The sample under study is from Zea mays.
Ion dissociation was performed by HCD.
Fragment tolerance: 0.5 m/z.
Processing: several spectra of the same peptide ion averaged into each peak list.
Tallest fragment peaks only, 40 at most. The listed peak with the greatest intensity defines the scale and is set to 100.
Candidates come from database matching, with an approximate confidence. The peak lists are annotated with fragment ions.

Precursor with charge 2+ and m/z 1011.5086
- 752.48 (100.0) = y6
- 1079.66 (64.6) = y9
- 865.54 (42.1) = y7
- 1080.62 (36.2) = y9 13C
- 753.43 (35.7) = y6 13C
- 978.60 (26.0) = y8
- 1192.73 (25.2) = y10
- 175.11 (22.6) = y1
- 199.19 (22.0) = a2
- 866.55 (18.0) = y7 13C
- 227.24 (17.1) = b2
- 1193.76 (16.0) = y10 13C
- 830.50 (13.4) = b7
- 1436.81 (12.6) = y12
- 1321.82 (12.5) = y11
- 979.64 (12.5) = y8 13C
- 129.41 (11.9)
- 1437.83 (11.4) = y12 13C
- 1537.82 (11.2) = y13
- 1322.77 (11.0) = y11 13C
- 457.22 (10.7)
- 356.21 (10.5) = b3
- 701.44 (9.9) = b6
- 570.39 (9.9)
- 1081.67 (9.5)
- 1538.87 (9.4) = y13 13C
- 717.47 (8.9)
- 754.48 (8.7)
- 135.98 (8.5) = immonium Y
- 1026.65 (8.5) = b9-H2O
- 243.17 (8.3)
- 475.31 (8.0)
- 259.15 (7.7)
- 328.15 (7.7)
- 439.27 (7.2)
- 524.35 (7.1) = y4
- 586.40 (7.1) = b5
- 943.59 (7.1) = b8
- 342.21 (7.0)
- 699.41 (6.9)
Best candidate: LLEETDEITLLPMYADR (confident)
Chemical formula: C89H144N20O31S
Monoisotopic mass: 2021.0027 Da
Backbone bonds with an ion: 12 of 16
Order not fixed by the main ion series: P12-M13, Y14-D16